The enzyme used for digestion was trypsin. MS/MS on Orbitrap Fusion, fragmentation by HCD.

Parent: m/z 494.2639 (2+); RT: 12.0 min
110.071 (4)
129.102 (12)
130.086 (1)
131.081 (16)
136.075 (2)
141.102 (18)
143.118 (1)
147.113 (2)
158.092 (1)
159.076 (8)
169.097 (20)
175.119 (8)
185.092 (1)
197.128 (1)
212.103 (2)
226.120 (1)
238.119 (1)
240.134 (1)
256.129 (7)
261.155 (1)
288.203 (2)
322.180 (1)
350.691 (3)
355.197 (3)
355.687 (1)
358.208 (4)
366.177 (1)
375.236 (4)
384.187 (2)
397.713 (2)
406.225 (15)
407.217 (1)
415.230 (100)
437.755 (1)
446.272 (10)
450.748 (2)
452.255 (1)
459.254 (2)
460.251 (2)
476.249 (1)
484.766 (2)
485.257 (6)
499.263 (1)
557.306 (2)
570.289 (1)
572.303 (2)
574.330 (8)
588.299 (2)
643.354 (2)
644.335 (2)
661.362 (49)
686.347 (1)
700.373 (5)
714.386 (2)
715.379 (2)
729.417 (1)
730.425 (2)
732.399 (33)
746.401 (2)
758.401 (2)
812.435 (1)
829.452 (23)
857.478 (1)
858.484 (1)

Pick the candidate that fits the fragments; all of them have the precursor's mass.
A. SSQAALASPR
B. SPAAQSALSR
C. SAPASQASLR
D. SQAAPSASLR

Candidate C. b and y ions matched in the spectrum: 2 for A, 8 for B, 12 for C and 5 for D.

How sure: 0.99
Fragment assignments: 415.230 [y(8)++], 661.362 [y(6)], 732.399 [y(7)], 829.452 [y(8)], 169.097 [int(AP)], 141.102 [int(AP-CO)], 131.081 [a(2)], 406.225 [y(8)-H2O++], 446.272 [y(4)], 574.330 [y(5)], 175.119 [y(1)], 159.076 [b(2)], 256.129 [b(3)], 485.257 [parent-H2O++], 375.236 [y(3)], 358.208 [y(3)-NH3], 384.187 [int(PASQ)], 715.379 [y(7)-NH3], 557.306 [y(5)-NH3], 644.335 [y(6)-NH3], 643.354 [y(6)-H2O], 288.203 [y(2)], 450.748 [y(9)++], 714.386 [y(7)-H2O], 158.092 [y(1)-NH3], 240.134 [int(APA)], 238.119 [b(3)-H2O], 322.180 [y(6)-H2O++]